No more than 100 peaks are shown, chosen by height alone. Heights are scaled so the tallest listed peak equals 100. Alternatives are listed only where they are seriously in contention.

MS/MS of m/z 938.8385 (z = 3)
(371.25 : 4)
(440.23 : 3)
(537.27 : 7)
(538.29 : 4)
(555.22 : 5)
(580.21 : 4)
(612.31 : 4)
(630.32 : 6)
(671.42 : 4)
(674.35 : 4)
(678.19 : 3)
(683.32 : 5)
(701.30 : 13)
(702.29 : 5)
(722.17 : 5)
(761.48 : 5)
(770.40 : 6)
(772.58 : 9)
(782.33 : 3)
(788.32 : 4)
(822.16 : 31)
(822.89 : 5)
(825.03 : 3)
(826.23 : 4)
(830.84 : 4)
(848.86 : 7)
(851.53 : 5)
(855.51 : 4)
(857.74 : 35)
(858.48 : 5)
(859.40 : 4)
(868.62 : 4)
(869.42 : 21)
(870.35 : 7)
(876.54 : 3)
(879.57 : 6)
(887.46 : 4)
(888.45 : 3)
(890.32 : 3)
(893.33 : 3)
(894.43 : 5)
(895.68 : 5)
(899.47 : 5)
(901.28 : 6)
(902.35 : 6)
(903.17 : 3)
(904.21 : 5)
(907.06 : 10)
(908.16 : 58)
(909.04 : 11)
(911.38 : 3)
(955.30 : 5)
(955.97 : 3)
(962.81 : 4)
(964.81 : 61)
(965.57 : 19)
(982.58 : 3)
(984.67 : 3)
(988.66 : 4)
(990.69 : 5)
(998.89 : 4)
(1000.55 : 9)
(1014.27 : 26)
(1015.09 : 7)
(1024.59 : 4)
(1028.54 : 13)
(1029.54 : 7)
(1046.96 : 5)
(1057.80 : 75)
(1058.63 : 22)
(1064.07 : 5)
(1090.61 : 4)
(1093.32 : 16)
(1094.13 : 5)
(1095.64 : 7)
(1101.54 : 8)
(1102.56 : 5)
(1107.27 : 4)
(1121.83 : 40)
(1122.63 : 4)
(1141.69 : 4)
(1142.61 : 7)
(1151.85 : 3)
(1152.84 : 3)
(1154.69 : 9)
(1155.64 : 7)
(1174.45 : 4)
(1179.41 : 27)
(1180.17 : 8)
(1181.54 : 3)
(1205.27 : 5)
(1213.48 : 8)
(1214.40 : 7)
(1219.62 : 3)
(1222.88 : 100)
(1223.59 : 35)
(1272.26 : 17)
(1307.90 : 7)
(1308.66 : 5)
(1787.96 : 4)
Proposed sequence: (ac)-ASAVSDGASVLTAVTTTVLPAVSHPPAPR
Posterior probability: 0.85
Alternative assignments: none found
Chemical formula: C123H204N34O41
Calculated monoisotopic mass: 2813.4923 Da
Error: +0.5 ppm
Intensity explained: 68%
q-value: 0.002
Organism: Trypanosoma cruzi
Measured neutral mass: 2813.494 Da
Residues the ladder does not order: A1-S2, A3-V4, S5-D6, T15-V18, P20-V22, P25-R29
Ions assigned: 371.25 -> b4, 537.27 -> y5, 555.22 -> b6-H2O, 630.32 -> b7, 674.35 -> y6, 683.32 -> b8-H2O, 701.30 -> b8, 702.29 -> b8 isotope, 761.48 -> y7, 770.40 -> b9-H2O, 772.58 -> y15^2, 788.32 -> b9, 822.16 -> y16^2, 857.74 -> y17^2, 869.42 -> b10-H2O, 870.35 -> b10-H2O isotope, 887.46 -> b10, 908.16 -> y18^2, 964.81 -> y19^2, 982.58 -> b11-H2O, 1000.55 -> b11, 1014.27 -> y20^2, 1028.54 -> y10, 1029.54 -> y10 isotope, 1057.80 -> y21^2, 1093.32 -> y22^2, 1101.54 -> b12, 1102.56 -> b12 isotope, 1121.83 -> y23^2, 1141.69 -> y11, 1154.69 -> b13-H2O, 1155.64 -> b13-H2O isotope, 1179.41 -> y24^2 or b25-H2O^2, 1222.88 -> y25^2, 1223.59 -> y12-NH3, 1272.26 -> y26^2 or b27^2, 1307.90 -> y27^2

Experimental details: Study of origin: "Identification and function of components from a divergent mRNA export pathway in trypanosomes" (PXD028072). The sample originates from Trypanosoma cruzi Dm28c. Recorded for this sample: strain: Dm28c; treatment: pull-down bait TcSub2. The digest was prepared with trypsin. Analysis was carried out on LTQ Orbitrap XL ETD. The fragment scans are low resolution (about ±0.5 m/z).